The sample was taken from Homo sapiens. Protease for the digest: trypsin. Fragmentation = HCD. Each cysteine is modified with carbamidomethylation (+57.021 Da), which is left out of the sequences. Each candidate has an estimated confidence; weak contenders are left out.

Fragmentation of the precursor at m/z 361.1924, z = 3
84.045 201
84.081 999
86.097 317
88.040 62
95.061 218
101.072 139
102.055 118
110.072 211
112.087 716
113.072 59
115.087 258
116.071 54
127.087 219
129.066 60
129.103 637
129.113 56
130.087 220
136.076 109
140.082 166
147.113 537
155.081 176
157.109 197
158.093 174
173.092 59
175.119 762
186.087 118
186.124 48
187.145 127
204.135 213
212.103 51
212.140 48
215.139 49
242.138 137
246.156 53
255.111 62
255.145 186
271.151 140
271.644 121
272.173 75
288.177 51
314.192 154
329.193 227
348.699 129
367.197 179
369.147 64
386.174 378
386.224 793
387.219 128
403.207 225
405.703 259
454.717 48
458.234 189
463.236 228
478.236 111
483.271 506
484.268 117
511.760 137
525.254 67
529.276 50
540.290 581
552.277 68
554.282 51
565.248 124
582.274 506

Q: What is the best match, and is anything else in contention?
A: RNDRGPGGPR (0.99)

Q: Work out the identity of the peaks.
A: imm(D) = 88.040, imm(R-NH3) = 112.087, a1 = 129.113, y1-H2O = 157.109, y1-NH3 = 158.093, y1 = 175.119, int(GPG) = 212.103, y5++ = 242.138, y2-NH3 = 255.145, b2 = 271.151, b4++ = 271.644, y2 = 272.173, y3 = 329.193, y7++ = 348.699, b3-NH3 = 369.147, b3 = 386.174, b8++ = 405.703, y9-NH3++ = 454.717, y9++ = 463.236, y5 = 483.271, b4-NH3 = 525.254, y6 = 540.290, b5-NH3 = 582.274

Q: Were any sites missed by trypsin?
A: The enzyme failed to cut after R1 and R4, giving a count of 2.

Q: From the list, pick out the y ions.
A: y1, y2, y3, y5, y6, y7 and y9.

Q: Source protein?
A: Ras GTPase-activating protein-binding protein 2 (G3BP2, Q9UN86), residues 429 to 438.

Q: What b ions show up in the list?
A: b2, b3, b4 and b8.